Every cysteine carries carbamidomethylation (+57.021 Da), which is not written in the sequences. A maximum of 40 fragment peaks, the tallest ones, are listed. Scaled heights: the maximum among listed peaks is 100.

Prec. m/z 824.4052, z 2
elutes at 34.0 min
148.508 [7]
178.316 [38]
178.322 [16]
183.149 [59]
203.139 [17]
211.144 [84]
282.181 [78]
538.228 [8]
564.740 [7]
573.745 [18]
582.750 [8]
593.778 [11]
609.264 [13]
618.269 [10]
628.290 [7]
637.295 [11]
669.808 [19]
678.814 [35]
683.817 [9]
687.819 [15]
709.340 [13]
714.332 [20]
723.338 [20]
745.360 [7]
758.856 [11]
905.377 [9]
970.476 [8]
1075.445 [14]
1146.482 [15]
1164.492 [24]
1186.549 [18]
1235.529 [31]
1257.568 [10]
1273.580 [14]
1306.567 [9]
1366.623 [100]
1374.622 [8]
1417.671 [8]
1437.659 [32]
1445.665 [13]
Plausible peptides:
* PLAPCSRSTSESTAAL, 99%
Theoretical neutral mass: 1646.7934 Da; Intensity explained: 68%; Bond coverage: 8 of 15; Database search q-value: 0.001; Neutral mass: 1646.796 Da
Identified fragments: y13 1366.623 | b2 211.144 | b3 282.181 | a2 183.149 | b13-H2O^2+ 678.814 | y14 1437.659 | b14-H2O^2+ 714.332 | b14^2+ 723.338 | b11 1186.549 | y2 203.139 | b13^2+ 687.819 | b12 1273.580 | b14 1445.665 | b11^2+ 593.778 | b15^2+ 758.856 | b12^2+ 637.295 | y13^2+ 683.817 | b13 1374.622 | a14 1417.671 | b9 970.476 | b12-H2O^2+ 628.290

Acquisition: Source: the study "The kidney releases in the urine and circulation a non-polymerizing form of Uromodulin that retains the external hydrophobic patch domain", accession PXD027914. The sample material stems from Homo sapiens. Sample details: method: Orbitrap Fusion Lumos, chymotrypsin digest, EThcD. Digestion: chymotrypsin. Fragmentation | HCD.